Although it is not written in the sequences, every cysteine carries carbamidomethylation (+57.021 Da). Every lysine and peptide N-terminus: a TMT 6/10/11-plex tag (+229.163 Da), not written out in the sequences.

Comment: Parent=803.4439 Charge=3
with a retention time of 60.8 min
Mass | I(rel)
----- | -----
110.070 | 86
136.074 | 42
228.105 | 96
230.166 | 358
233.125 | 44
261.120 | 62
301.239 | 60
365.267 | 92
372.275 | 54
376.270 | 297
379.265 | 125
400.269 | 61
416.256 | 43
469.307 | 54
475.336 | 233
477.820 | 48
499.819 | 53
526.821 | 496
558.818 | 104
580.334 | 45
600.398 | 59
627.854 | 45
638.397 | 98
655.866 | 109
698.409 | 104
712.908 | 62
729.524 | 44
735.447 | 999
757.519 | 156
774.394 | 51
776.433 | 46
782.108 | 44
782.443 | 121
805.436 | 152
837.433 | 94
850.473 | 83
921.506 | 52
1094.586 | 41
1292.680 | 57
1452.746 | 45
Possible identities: {"GLKPM[Oxidation]DSNGLADPYVK": "very high"}
Molecular formula: C99[13C]12H181N22[15N]3O31S | Error: -12.1 ppm | Intensity explained: 61% | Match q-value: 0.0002 | Observed mass: 2407.310 Da
Interpreted peaks:
  136.07 imm(Y)
  230.17 whole tag
  233.13 int(PY-CO)
  261.12 int(PY)
  372.28 a2+
  376.27 y1+
  379.27 b3++
  400.27 b2+
  475.34 y2+
  558.82 b6++
  638.40 y3+
  729.52 a3+
  735.45 y4+
  757.52 b3+
  782.11 p-CH4SO+++
  837.43 b12++
  850.47 y5+
  921.51 y6+
  1292.68 y10+

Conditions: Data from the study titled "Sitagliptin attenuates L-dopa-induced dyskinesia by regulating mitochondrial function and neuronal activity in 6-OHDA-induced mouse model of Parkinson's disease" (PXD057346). organism=Mus musculus. Sample conditions: run type: fraction series; material: striatum; mixed conditions: vehicle + L-dopa and sitagliptin + L-dopa; fraction: fraction 09. The digest was prepared with trypsin. Peptides were fragmented with HCD and the spectra were recorded on Orbitrap Exploris 240.